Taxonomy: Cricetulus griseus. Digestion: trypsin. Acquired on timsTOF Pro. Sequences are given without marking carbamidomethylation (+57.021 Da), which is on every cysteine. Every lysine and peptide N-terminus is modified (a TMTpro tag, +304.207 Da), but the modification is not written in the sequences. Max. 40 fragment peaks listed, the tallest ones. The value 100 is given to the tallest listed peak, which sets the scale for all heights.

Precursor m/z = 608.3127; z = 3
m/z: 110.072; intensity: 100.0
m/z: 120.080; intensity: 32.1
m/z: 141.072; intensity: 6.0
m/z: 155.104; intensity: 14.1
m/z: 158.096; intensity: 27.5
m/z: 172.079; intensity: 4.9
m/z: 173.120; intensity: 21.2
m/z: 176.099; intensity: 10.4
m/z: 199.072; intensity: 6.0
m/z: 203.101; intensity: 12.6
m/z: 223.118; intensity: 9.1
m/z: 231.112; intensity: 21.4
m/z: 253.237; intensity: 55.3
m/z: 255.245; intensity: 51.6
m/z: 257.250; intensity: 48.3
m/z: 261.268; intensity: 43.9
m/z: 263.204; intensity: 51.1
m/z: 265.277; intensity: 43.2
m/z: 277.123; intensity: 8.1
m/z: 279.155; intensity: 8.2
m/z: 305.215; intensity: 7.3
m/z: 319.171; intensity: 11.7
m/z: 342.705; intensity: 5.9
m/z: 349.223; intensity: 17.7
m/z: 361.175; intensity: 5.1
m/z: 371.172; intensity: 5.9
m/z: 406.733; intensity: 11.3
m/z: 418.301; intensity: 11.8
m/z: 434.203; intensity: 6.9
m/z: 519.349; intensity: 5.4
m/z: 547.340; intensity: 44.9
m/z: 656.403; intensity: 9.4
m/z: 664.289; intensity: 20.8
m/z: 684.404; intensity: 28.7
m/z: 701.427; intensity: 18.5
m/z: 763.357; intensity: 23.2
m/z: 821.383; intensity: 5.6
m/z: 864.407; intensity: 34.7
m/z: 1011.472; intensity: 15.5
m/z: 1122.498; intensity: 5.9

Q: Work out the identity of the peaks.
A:
y3 +SGR: 319.171
y4 +D: 434.203
y6 +TE: 664.289
y7 +V: 763.357
y8 +T: 864.407
y9 +F: 1011.472
b1 +L: 418.301
b2 +E: 547.340
b3 +H: 684.404
b3^2: 342.705
b4^2 +Q: 406.733
y10-17: 1122.498
a2: 519.349
a3: 656.403
imm H: 110.072
imm F: 120.080
intact tag: 305.215

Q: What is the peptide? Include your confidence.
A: {"LEHQFTVTEDSGR": 0.99}